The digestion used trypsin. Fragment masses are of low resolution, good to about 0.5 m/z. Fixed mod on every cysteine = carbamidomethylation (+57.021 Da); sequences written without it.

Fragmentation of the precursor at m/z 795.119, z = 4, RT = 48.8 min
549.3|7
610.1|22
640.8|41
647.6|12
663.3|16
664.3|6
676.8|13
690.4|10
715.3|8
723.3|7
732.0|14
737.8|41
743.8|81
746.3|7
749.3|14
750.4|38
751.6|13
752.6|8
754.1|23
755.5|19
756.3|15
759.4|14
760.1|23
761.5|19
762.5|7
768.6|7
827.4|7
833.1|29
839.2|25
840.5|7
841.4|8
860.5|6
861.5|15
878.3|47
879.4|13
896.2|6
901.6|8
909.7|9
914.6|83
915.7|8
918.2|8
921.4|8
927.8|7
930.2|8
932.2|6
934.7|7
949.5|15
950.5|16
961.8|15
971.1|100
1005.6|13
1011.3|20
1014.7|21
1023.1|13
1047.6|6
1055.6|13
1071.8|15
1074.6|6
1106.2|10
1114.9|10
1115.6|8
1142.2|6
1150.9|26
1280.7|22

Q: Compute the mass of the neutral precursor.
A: 3176.447 Da, i.e. (m/z − 1.00728) × 4.

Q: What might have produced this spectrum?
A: NRDEGSYQVDETRNYISNSAQSNGTLMK
Confidence: 99%

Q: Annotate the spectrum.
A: 549.3 y5, 647.6 b11++ or b16+++, 663.3 y6, 664.3 y6 13C, 743.8 y20+++ or b19+++, 750.4 y7, 751.6 y7 13C, 833.1 b14++, 839.2 b22+++, 860.5 y8-H2O, 861.5 y8-NH3, 878.3 y8, 879.4 y8 13C, 914.6 b15++, 949.5 y9, 950.5 b8, 971.1 b16++, 1011.3 b27+++, 1014.7 b17++, 1071.8 b18++, 1114.9 y20++ or b19++, 1150.9 b20++ or y11

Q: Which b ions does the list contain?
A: b8, b14, b15, b16, b17, b18, b22 and b27.

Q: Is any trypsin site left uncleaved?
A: The missed-cleavage count is 2, with no cut after R2 and R13.

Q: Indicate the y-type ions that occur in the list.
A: y5, y6, y7, y8 and y9.

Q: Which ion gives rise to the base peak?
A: You are looking at b16++ at m/z 971.1, which corresponds to the first 16 residues (NRDEGSYQVDETRNYI), charge 2+.